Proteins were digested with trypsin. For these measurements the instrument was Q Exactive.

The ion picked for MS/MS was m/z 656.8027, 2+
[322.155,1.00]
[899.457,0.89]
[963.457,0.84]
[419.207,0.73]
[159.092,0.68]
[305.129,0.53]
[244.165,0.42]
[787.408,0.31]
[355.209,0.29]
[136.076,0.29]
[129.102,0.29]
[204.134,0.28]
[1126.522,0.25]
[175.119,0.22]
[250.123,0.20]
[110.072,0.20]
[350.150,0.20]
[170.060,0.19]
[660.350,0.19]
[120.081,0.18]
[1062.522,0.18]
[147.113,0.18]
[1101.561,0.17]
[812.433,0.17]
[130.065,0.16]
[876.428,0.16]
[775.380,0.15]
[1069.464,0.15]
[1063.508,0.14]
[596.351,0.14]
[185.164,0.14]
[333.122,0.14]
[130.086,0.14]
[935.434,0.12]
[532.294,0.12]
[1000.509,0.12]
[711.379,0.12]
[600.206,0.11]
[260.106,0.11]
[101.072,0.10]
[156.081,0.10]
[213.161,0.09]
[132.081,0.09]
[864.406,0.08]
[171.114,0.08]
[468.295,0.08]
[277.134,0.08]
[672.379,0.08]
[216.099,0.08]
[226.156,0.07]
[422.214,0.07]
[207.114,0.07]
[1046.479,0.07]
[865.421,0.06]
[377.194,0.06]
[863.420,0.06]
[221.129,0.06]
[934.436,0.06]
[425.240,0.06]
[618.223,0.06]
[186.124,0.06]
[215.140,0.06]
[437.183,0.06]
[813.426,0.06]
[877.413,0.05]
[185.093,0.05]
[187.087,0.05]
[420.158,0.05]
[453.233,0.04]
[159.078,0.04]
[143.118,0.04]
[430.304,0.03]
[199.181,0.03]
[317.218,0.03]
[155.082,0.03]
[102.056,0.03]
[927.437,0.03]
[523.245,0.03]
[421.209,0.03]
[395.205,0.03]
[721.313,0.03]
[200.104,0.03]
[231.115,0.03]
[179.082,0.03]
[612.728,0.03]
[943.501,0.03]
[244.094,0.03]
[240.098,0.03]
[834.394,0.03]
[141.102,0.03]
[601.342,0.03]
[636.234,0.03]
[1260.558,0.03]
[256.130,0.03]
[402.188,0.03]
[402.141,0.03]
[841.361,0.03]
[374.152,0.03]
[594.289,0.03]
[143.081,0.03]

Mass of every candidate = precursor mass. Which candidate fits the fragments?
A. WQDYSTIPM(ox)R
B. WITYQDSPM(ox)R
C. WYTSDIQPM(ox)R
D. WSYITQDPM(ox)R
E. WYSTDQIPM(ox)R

E, WYSTDQIPM(ox)R. b and y ion matches: 5 for A, 4 for B, 8 for C, 6 for D and 11 for E.

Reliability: 99%
Matched peaks: immonium Q = 101.072, immonium Y = 136.076, immonium W = 159.092, y1 = 175.119, y2-NH3 = 305.129, y2 = 322.155, b2 = 350.150, y3-CH4SO = 355.209, y3 = 419.207, b3 = 437.183, y4-CH4SO = 468.295, y4 = 532.294, y5-CH4SO = 596.351, y5 = 660.350, y6-CH4SO = 711.379, y6 = 775.380, y7-CH4SO = 812.433, y7 = 876.428, y8-CH4SO = 899.457, y8 = 963.457, y9-CH4SO = 1062.522, y9 = 1126.522